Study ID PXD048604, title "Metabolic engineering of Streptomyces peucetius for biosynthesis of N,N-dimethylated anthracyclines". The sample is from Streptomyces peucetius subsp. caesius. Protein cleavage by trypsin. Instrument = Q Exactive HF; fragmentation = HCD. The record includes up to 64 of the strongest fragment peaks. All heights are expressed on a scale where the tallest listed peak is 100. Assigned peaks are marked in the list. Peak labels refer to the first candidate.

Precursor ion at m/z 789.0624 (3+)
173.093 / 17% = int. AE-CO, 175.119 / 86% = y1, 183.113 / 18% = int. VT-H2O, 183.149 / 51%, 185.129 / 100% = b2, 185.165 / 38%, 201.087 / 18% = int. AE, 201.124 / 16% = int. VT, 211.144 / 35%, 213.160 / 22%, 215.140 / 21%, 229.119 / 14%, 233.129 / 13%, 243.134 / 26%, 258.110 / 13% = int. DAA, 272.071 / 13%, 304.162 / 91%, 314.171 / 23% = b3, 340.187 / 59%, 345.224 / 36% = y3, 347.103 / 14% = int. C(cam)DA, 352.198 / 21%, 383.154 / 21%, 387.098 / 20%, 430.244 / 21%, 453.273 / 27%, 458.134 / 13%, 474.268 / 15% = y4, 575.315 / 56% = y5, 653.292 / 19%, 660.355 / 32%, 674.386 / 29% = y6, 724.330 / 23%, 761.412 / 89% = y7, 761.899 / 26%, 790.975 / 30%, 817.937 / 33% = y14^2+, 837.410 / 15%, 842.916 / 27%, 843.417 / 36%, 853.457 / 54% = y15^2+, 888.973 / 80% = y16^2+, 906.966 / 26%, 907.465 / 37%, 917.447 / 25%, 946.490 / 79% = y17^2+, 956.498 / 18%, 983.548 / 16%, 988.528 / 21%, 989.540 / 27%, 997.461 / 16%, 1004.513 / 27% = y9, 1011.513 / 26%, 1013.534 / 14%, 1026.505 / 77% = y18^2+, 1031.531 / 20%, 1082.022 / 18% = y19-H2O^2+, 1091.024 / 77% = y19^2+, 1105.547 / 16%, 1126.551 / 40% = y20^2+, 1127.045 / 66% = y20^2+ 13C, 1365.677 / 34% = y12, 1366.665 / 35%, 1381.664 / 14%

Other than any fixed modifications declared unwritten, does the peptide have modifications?
Yes. The peptide carries the following: carbamidomethylation on C4.

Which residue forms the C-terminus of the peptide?
The residue is arginine (R).

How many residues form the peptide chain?
Residue count: 21.

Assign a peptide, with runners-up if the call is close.
LAEC(cam)DAALRPYTGWSVTEAVR (confident)